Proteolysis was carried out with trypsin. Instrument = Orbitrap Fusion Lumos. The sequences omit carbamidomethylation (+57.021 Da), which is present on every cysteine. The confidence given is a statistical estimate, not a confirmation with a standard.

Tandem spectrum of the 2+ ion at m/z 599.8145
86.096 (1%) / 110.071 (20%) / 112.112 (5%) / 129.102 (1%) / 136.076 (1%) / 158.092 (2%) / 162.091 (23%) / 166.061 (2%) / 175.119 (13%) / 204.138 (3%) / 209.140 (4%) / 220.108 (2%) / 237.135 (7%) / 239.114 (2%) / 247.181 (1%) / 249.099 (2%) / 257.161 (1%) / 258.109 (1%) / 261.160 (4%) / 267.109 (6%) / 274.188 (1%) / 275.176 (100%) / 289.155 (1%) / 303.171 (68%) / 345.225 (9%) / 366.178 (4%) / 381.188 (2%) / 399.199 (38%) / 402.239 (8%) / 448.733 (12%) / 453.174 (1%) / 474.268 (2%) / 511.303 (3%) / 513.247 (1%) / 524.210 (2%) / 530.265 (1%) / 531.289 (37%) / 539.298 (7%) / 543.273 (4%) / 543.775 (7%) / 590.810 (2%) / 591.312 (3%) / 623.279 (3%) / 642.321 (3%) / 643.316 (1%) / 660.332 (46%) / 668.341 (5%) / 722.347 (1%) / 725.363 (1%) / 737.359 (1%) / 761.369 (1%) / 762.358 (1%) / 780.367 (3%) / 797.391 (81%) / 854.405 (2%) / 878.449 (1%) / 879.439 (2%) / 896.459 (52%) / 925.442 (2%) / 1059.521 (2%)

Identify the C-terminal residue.
Arginine, symbol R.

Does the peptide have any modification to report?
Yes, report an acetaldehyde adduct on the N-terminus.

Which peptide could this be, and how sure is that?
* [+26.0157]-LYVHEGEAVR, probability 85%

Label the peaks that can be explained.
275.176 (a2), 797.391 (y7), 303.171 (b2), 896.459 (y8), 660.332 (y6), 399.199 (y7 2+), 531.289 (y5), 110.071 (H immonium), 175.119 (y1), 448.733 (y8 2+), 345.225 (y3), 402.239 (b3), 539.298 (b4), 237.135 (VH internal), 267.109 (HE internal), 668.341 (b5), 112.112 (a1), 366.178 (VHE internal), 209.140 (VH-CO internal), 511.303 (a4), 780.367 (y7-NH3), 642.321 (y6-H2O), 854.405 (b7), 239.114 (HE-CO internal), 879.439 (y8-NH3), 925.442 (b8), 1059.521 (y9), 590.810 (p-H2O 2+), 249.099 (HE-H2O internal), 158.092 (y1-NH3), 474.268 (y4), 258.109 (GEA internal), 274.188 (y2), 136.076 (Y immonium), 86.096 (L/I immonium), 257.161 (y2-NH3), 878.449 (y8-H2O), 453.174 (HEGE internal), 530.265 (y9 2+), 725.363 (b6)

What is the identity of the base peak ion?
The peak at m/z 275.176 is assigned to a2, which represents the first 2 residues (LY), charge 1+, minus CO.